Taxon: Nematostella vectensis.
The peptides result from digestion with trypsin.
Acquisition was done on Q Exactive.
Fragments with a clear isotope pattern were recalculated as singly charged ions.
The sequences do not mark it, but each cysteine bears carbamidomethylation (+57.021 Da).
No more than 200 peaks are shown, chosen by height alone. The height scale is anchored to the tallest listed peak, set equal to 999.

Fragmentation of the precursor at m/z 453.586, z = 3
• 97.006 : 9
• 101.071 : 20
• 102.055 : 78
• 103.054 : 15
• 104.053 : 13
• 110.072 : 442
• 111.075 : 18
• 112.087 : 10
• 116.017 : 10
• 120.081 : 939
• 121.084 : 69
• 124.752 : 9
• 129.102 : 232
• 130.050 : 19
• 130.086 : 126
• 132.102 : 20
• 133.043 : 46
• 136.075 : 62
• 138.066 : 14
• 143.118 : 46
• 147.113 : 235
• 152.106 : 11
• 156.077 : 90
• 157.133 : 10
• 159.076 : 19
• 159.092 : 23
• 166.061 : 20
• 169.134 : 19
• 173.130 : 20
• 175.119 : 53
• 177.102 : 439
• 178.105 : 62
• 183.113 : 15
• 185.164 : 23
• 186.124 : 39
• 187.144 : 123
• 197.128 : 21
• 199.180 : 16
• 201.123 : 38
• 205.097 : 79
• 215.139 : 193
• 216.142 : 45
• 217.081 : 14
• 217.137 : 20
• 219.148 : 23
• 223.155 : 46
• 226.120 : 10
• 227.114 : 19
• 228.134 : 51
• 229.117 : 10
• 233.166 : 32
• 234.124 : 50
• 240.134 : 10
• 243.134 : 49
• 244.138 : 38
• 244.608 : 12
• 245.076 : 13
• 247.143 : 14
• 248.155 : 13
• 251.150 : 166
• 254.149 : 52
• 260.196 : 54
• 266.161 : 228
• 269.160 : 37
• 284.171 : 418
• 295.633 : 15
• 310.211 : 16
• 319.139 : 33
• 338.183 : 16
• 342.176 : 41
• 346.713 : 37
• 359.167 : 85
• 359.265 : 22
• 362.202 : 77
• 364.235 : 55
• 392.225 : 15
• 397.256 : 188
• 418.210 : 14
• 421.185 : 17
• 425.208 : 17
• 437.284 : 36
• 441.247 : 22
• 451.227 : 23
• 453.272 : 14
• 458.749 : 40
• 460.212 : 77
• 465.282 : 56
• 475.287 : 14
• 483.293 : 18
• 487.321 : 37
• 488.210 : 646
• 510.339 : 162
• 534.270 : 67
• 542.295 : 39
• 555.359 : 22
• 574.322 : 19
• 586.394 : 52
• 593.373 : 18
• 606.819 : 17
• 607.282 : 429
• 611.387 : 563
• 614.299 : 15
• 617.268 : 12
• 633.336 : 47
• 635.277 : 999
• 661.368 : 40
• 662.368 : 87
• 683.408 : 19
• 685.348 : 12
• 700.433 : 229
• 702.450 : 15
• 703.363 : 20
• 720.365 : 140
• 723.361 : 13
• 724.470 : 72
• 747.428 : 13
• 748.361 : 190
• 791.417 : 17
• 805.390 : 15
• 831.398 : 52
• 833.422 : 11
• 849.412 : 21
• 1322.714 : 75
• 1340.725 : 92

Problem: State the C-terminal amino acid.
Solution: K, lysine.

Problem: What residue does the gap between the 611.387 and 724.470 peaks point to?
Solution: A residue mass of 113.084, that of leucine or isoleucine (L/I), matches the observed gap of 113.083.

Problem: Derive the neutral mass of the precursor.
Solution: 1357.736 Da = 3 × (m/z − 1.00728).

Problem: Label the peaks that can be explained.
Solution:
147.11: y1 +K
284.17: y2 +H
397.26: y3 +I
510.34: y4 +L
611.39: y5 +T
724.47: y6 +L
359.17: b3 +SRD
488.21: b4 +E
244.61: b4^2
635.28: b5 +F
748.36: b6 +L
849.41: b7 +T
425.21: b7^2
606.82: b10^2 +LIH
129.10: y1-18
130.09: y1-17
266.16: y2-18
593.37: y5-18
227.11: b2-17
617.27: b5-18
831.40: b7-18
460.21: a4
607.28: a5
720.37: a6
187.14: internal LT-28
197.13: internal LT-18
215.14: internal LT
217.08: internal DE-28
223.16: internal IH-28
245.08: internal DE
251.15: internal IH
364.24: internal LIH
465.28: internal TLIH
102.06: Imm-E
110.07: Imm-H
112.09: Imm-R-17
120.08: Imm-F
111.08: Imm-H isotope
121.08: Imm-F isotope
216.14: internal LT isotope

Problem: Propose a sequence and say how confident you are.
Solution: SRDEFLTLIHK, probability 0.99

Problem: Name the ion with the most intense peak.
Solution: m/z 635.277 = b5; the first 5 residues (SRDEF), charge 1+.

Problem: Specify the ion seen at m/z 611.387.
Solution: m/z 611.387 is y5: the last 5 residues (TLIHK), charge 1+.